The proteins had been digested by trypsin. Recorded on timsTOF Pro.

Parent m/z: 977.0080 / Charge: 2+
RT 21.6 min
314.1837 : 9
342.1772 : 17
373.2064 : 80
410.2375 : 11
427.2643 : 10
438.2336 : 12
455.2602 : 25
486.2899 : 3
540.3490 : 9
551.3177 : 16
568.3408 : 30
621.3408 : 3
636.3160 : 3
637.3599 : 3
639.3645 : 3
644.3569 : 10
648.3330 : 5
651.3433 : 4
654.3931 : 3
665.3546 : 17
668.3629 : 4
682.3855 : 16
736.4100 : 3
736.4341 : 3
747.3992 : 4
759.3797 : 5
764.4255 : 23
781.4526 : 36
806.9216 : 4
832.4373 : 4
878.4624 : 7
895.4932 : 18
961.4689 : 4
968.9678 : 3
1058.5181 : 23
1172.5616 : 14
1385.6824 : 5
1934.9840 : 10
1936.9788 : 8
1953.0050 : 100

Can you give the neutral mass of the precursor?
1952.001 Da, found by subtracting 1.00728 from the m/z and multiplying the difference by 2.

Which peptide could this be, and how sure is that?
GGNLLLNVNPMADGTIPEK - 0.99

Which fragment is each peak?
{"314.1837": "a4", "342.1772": "b4", "373.2064": "y3", "427.2643": "a5", "438.2336": "b5-NH3", "455.2602": "b5", "486.2899": "y4", "540.3490": "a6", "551.3177": "b6-NH3", "568.3408": "b6", "636.3160": "y12 2+", "644.3569": "y6", "654.3931": "a7", "665.3546": "b7-NH3", "682.3855": "b7", "759.3797": "y7", "764.4255": "b8-NH3", "781.4526": "b8", "878.4624": "b9-NH3", "895.4932": "b9", "961.4689": "y9", "1058.5181": "y10", "1172.5616": "y11", "1385.6824": "y13", "1953.0050": "p"}

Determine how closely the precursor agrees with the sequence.
The error is -1.2 ppm, given a calculated m/z of 977.0091.